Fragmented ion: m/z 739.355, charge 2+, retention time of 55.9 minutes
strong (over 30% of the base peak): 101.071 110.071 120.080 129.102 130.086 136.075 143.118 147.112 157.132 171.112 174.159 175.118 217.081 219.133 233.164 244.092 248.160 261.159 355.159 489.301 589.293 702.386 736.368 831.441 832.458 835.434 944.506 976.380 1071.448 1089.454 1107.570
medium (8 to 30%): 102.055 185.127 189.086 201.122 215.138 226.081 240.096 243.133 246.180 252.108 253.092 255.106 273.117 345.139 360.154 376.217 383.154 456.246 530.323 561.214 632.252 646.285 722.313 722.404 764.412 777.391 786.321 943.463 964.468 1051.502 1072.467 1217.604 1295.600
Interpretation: SETDQATAGDIVAVT (90%)
Formula: C60H100N16O27
Calculated monoisotopic mass: 1476.6944 Da
Share of listed intensity explained: 17%
Bond coverage: 6 of 14
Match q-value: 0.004
Neutral mass: 1476.695 Da
Specificity: one end was not made by the enzyme
Fragment annotation: imm(Q) at 101.07; y1-H2O at 102.06; a2 at 189.09; y2-H2O at 201.12; b2 at 217.08; y2 at 219.13; b5 at 561.21; b6 at 632.25; b8-H2O at 786.32; b10 at 976.38; b11-H2O at 1071.45; b11 at 1089.45

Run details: Species: Vibrio cholerae O1 biovar El Tor str. N16961. Sample conditions: material: cell lysate immunoprecipitate; genotype: wild type with empty vector control; treatment: anti-FLAG pull-down; medium: LB; time: mid-log phase. Digestion protease: trypsin. The measurements used Q Exactive Plus as the mass spectrometer and HCD for fragmentation.